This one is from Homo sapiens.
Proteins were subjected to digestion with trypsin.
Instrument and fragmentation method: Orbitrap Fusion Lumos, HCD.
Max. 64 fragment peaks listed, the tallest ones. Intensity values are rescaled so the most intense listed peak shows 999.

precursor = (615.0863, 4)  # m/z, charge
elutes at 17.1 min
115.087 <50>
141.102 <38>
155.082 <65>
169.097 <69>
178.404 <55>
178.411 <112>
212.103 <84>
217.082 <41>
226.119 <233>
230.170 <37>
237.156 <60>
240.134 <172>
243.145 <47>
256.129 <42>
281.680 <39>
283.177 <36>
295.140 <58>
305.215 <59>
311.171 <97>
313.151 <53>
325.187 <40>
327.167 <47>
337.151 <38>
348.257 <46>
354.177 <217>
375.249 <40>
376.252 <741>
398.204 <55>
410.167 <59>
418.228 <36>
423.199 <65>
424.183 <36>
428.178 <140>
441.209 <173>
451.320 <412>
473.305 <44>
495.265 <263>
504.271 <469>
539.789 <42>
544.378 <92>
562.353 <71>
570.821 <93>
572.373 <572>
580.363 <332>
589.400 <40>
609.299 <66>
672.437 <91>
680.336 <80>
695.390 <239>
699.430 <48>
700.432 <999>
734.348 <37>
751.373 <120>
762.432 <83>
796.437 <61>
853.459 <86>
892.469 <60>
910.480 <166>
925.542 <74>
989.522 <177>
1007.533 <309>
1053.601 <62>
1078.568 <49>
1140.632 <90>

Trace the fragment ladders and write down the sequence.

The precursor, m/z 615.0863 with charge state 4+, has neutral mass 2456.316 Da.

y series, reading in from the C-terminus, initial value water plus a proton (19.018):
y1 451.320: +432.302 = K(+304.21)
y2 580.363: +129.043 = E
y3 695.390: +115.027 = D
y4 796.437: +101.047 = T
y5 853.459: +57.022 = G
y6 910.480: +57.021 = G
y7 1007.533: +97.053 = P
y8 1078.568: +71.035 = A
Difference between MH+ and the last y ion: 1378.76 = an open gap

b series read N-terminus first; origin at a proton (1.007):
b1 376.252: +375.245 = A with the terminal +304.21
b2 473.305: +97.053 = P
b3 572.373: +99.068 = V
b4 700.432: +128.059 = Q
b6 925.542: +225.110 = a gap that could be P + Q
b7 1053.601: +128.059 = Q
b8 1140.632: +87.031 = S

b 1140.632 plus y 1078.568 differs from the neutral mass plus two protons by 239.13 = an open gap

Result: (+304.21)-APVQ<225.110>QS<239.13>APGGTDEK(+304.21), incomplete where a mass is shown.

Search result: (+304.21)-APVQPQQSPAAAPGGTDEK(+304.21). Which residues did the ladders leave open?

PQ weighs 225.111, for the gap of 225.110.
PAA weighs 239.127, for the gap of 239.13.
Total: 2456.316 Da calculated, 2456.316 Da from the precursor.

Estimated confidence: 0.99
Peak identities:
141.102: int PA-CO
155.082: int PG
169.097: int PA
212.103: int PGG
217.082: int TD
226.119: int QP
240.134: int PAA
256.129: int SPA
281.680: y2-H2O(2+)
295.140: int QSP-H2O
305.215: whole tag
311.171: int PAAA
313.151: int QSP
325.187: int PVQ
327.167: int SPAA
348.257: a1
354.177: int QPQ
376.252: b1
418.228: y5-H2O(2+)
428.178: int PGGTD
441.209: int PQQS
451.320: y1
473.305: b2
495.265: y7-H2O(2+)
504.271: y7(2+)
539.789: y8(2+)
544.378: a3
562.353: y2-H2O
572.373: b3
580.363: y2
609.299: int PQQSPA
672.437: a4
695.390: y3
700.432: b4
796.437: y4
853.459: y5
892.469: y6-H2O
910.480: y6
925.542: b6
989.522: y7-H2O
1007.533: y7
1053.601: b7
1078.568: y8
1140.632: b8